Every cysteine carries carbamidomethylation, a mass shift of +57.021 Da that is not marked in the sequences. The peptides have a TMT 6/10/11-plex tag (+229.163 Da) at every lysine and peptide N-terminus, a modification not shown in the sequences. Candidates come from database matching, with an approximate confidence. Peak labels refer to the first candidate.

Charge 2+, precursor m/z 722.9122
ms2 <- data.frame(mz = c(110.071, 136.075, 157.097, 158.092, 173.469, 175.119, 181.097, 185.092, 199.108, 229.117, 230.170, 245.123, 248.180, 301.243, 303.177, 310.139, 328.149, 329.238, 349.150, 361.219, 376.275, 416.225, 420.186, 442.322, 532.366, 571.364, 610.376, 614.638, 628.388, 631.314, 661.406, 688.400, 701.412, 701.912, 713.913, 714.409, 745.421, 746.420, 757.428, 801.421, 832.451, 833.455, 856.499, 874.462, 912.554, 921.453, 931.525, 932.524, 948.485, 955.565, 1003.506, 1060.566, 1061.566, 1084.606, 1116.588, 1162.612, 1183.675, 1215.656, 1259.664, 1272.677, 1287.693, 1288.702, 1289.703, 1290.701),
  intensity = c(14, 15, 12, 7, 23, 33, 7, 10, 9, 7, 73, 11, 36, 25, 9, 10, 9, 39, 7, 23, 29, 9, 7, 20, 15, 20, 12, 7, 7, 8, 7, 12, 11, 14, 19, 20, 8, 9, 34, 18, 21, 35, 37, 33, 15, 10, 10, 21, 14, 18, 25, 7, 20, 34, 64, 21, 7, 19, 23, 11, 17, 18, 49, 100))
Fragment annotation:
  175.119 y1
  361.219 y3
  688.400 y6
  874.462 y8
  1003.506 y9
  1116.588 y10
  329.238 b1
  442.322 b2
  571.364 b3
  628.388 b4
  757.428 b5
  856.499 b6
  955.565 b7
  1084.606 b8
  1183.675 b9
  158.092 y1-NH3
  245.123 y2-NH3
  610.376 b4-H2O
  301.243 a1
  713.913 parent-H2O++
  230.170 intact tag
  714.409 parent-H2O++ iso1
Best match: VLEGEVVEVSR
Estimated probability: 99%
Theoretical neutral mass: 1443.8136 Da; Error: -2.6 ppm; Cleavages seen: 10 of 10; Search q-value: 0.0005; Protein: Uncharacterized protein (CTHT_0019920, G0S371); Taxon: Chaetomium thermophilum; Order not shown by the fragments: none

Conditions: Organism: Thermochaetoides thermophila. Proteolysis: trypsin. The measurements used Q Exactive Plus as the mass spectrometer and HCD for fragmentation.